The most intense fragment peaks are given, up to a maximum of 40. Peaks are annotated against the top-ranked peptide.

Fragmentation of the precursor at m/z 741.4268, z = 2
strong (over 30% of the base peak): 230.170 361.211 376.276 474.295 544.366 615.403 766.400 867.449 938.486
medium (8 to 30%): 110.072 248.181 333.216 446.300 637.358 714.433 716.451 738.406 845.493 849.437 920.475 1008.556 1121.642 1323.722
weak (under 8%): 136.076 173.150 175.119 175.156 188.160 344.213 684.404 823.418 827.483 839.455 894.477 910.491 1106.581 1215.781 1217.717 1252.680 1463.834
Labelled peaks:
376.276 y1
544.366 y3
615.403 y4
716.451 y5
845.493 y6
1008.556 y7
1121.642 y8
361.211 b1
474.295 b2
637.358 b3
766.400 b4
867.449 b5
938.486 b6
1106.581 b8
827.483 y6-H2O
849.437 b5-H2O
920.475 b6-H2O
333.216 a1
446.300 a2
738.406 a4
839.455 a5
910.491 a6
136.076 imm Y
230.170 whole tag
Peptide: [+229.1629]-MIYETAPAK[+229.1629]
Certainty: 0.99
Runners-up: none in contention
Mods: a TMT 6/10/11-plex tag on the N-terminus and a TMT 6/10/11-plex tag on K9
Elemental formula: C62[13C]8H114N12[15N]2O18S
Intensity explained: 86%
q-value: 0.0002
Source protein: Putative 4-diphosphocytidyl-2-C-methyl-D-erythritol kinase (SAV0495, P65180)
Species: Staphylococcus aureus
Measured neutral mass: 1480.839 Da
Order not shown by the fragments: P7-A8

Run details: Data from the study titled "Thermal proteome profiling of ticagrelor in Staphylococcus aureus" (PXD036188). The specimen is from Staphylococcus aureus. Cleavage enzyme: trypsin. Recorded on Q Exactive.